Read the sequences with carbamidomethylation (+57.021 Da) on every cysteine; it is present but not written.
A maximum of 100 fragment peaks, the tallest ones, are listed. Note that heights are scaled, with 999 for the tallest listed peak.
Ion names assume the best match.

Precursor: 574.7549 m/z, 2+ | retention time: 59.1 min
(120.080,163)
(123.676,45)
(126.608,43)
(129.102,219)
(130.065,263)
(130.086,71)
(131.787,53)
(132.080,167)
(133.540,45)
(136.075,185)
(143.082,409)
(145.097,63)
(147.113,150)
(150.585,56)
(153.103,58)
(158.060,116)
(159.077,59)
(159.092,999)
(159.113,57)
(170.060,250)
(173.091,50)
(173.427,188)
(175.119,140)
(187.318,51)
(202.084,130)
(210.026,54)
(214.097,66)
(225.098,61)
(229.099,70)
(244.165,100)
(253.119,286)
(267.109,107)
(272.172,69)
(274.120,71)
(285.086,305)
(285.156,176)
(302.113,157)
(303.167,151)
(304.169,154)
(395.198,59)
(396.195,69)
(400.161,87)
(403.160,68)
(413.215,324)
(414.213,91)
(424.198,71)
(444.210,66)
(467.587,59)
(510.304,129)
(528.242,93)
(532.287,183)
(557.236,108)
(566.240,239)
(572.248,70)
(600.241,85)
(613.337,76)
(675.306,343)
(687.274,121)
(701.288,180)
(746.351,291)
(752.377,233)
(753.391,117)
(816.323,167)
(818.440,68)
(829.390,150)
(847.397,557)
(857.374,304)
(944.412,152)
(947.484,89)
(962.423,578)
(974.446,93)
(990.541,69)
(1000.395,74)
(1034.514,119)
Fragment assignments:
y1 147.113
y3 413.215
y4 528.242
y5 675.306
y6 746.351
y7 847.397
y7^2 424.198
y8 962.423
b2 302.113
b3 403.160
y1-H2O 129.102
y1-NH3 130.086
y3-H2O 395.198
y3-NH3 396.195
y7-H2O 829.390
y8-H2O 944.412
a2 274.120
precursor-NH3^2 566.240
TA-CO internal 145.097
TA internal 173.091
HE internal 267.109
FDH internal 400.161
immonium F 120.080
immonium W 159.092
Ranked matches:
  WDTAFDHEK (secure)
Modifications: none
Calculated monoisotopic mass: 1147.4934 Da
Mass error: +1.6 ppm
Matched intensity: 45%
Backbone bonds with an ion: 7 of 8
From protein: DNA mismatch repair protein Msh6 (MSH6, P52701)
Precursor neutral mass: 1147.495 Da

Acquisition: The sample material stems from Homo sapiens. The study asks how the antiviral protein viperin affects cholesterol biosynthesis and which proteins it binds. FLAG-tagged viperin or empty vector was expressed in HEK293T cells, and anti-FLAG immunoprecipitates were analysed by label-free proteomics in triplicate to define the viperin interactome. The protein sample was treated with trypsin for digestion. Mass spectrometer Orbitrap Fusion, fragmentation HCD.